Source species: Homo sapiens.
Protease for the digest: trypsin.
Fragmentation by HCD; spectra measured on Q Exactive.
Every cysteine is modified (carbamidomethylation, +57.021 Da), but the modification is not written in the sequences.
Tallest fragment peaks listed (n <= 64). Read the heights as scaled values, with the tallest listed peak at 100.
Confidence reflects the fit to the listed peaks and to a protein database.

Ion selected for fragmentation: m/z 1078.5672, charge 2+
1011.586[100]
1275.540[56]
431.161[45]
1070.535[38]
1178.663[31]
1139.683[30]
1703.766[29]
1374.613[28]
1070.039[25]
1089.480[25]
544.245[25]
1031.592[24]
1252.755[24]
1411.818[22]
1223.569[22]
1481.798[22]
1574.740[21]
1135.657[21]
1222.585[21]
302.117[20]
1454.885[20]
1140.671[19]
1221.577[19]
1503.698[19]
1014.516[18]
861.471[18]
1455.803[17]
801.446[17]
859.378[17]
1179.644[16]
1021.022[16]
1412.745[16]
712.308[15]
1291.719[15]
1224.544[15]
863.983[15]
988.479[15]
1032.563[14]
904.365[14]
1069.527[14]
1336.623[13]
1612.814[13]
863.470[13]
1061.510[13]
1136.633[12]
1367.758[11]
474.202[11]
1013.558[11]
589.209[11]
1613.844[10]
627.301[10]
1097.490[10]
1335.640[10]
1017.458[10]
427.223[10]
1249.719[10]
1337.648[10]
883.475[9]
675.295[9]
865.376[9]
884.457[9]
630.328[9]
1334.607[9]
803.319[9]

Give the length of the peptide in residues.
Residues: 17.

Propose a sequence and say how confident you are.
1. DWELMNDIKPIWQRPSK [firm]

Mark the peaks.
b2 (302.12), b3 (431.16), b4 (544.25), b5 (675.30), y6 (801.45), y14²⁺ (863.47), b7 (904.37), y8 (1011.59), b8 (1017.46), y16²⁺ (1021.02), p-H2O²⁺ (1069.53), p-NH3²⁺ (1070.04), p-NH3²⁺ M+1 (1070.54), y9 (1139.68), y10 (1252.76), b11-H2O (1337.65), y11 (1367.76), y12 (1481.80)

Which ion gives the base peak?
mz=1011.586; ion=y8; description=the last 8 residues (PIWQRPSK), charge 1+

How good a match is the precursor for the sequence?
Calculated m/z: 1078.5515; error: +14.6 ppm.